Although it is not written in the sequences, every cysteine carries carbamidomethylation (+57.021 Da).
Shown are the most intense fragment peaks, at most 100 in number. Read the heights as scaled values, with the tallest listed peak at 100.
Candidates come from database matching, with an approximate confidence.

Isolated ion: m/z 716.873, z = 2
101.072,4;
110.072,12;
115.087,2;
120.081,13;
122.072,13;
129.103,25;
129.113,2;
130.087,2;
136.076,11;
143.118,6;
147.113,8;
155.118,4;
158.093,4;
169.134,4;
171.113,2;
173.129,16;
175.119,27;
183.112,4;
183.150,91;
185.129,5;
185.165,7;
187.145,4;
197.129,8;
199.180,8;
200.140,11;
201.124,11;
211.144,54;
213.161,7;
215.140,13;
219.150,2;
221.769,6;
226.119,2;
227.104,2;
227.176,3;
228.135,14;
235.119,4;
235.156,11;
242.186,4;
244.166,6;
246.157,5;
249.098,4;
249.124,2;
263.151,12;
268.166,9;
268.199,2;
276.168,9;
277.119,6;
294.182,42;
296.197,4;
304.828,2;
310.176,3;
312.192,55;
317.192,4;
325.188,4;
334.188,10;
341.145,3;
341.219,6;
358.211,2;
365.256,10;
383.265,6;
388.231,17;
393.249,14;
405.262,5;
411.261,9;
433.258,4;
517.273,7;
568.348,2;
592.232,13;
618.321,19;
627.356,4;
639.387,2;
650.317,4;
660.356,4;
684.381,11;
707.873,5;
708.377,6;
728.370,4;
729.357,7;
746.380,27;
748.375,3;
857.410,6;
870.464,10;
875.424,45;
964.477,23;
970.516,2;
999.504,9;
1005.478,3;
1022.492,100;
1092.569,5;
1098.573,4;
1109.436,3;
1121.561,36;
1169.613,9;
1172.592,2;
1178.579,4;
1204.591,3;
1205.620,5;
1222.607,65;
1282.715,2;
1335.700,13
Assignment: PLTVFEQTEAAAR (confident, 99%)
Modifications: none; Theoretical neutral mass: 1431.7358 Da; Protein match: Alkyldihydroxyacetonephosphate synthase, peroxisomal (AGPS, O00116); Position in protein: 591-603; Species: Homo sapiens; Observed mass: 1431.731 Da
Annotated peaks: 101.072 (imm Q) | 120.081 (imm F) | 129.113 (imm R) | 158.093 (y1-NH3+) | 173.129 (int TV-CO) | 175.119 (y1+) | 183.112 (int TV-H2O) | 183.150 (a2+) | 187.145 (int LT-CO) | 197.129 (int LT-H2O) | 201.124 (int TV) | 211.144 (b2+) | 215.140 (int LT) | 246.157 (y2+) | 249.124 (int FE-CO) | 277.119 (int FE) | 294.182 (b3-H2O+) | 312.192 (b3+) | 317.192 (y3+) | 383.265 (a4+) | 388.231 (y4+) | 393.249 (b4-H2O+) | 411.261 (b4+) | 517.273 (y5+) | 618.321 (y6+) | 707.873 (parent-H2O++) | 708.377 (parent-H2O++ 13C) | 728.370 (y7-H2O+) | 729.357 (y7-NH3+) | 746.380 (y7+) | 857.410 (y8-H2O+) | 875.424 (y8+) | 1022.492 (y9+) | 1121.561 (y10+) | 1204.591 (y11-H2O+) | 1222.607 (y11+) | 1335.700 (y12+)

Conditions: The material is from Homo sapiens. Experimental condition: material: liver tissue; method: LC-MS/MS, Q Exactive HF. Fragmentation type: HCD.